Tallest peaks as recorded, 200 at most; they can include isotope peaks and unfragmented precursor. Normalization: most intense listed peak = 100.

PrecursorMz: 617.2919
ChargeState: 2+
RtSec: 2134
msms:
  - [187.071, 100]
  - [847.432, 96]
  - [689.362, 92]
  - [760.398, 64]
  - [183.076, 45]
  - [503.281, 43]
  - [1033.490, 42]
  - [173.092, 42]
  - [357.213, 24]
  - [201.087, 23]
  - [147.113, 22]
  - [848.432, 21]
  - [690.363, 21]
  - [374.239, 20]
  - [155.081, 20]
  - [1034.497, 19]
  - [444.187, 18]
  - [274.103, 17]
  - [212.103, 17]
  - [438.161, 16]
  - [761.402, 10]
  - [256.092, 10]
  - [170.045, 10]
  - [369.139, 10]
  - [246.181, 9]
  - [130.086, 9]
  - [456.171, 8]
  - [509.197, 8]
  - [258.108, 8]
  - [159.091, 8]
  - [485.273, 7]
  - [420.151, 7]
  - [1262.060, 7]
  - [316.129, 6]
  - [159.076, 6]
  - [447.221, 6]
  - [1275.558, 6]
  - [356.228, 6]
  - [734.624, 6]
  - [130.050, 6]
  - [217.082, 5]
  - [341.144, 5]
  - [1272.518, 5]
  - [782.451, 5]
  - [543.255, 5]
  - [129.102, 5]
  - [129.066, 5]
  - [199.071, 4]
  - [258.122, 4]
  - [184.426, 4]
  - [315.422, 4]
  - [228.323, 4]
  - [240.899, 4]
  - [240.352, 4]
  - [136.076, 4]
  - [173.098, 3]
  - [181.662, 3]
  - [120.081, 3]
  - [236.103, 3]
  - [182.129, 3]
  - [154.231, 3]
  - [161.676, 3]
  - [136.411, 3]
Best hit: EAGESAWEQVK - 99%
Modifications: none; Chemical formula: C53H80N14O20; Cleavages seen: 9 of 10; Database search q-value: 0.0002; Protein match: Coiled coil domain-containing protein (THSYN_14070, A0A2K8U8M2); Residues: 63-73; Stretches of unproven order: E1-A2
Annotated peaks: y1 at 147.11, y2 at 246.18, y3 at 374.24, y4 at 503.28, y5 at 689.36, y6 at 760.40, y7 at 847.43, y9 at 1033.49, b2 at 201.09, b3 at 258.11, y1-H2O at 129.10, y1-NH3 at 130.09, y3-H2O at 356.23, y3-NH3 at 357.21, y4-H2O at 485.27, b2-H2O at 183.08, b4-H2O at 369.14, b5-H2O at 456.17, a2 at 173.09, internal-AG at 129.07, internal-SA at 159.08, internal-GE at 187.07, internal-ES-H2O at 199.07, internal-ES at 217.08, internal-GES-H2O at 256.09, internal-AW at 258.12, internal-GES at 274.10, internal-WE at 316.13, internal-WEQ at 444.19, internal-WEQV at 543.26, imm. W at 159.09, y5 13C at 690.36, y6 13C at 761.40, y7 13C at 848.43, y9 13C at 1034.50

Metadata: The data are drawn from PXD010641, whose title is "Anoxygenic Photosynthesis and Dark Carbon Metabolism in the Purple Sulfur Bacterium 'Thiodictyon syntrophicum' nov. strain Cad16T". The sample was obtained from Candidatus Thiodictyon syntrophicum str. Cad16. Experimental condition: strain: Cad16T; genome: GCA_002813775.1; material: cells from in situ dialysis bag culture; medium: autotrophic Pfennig's medium II; setting: Lake Cadagno chemocline, in situ. The proteins were cleaved with trypsin. Instrument: Q Exactive; fragmentation: HCD.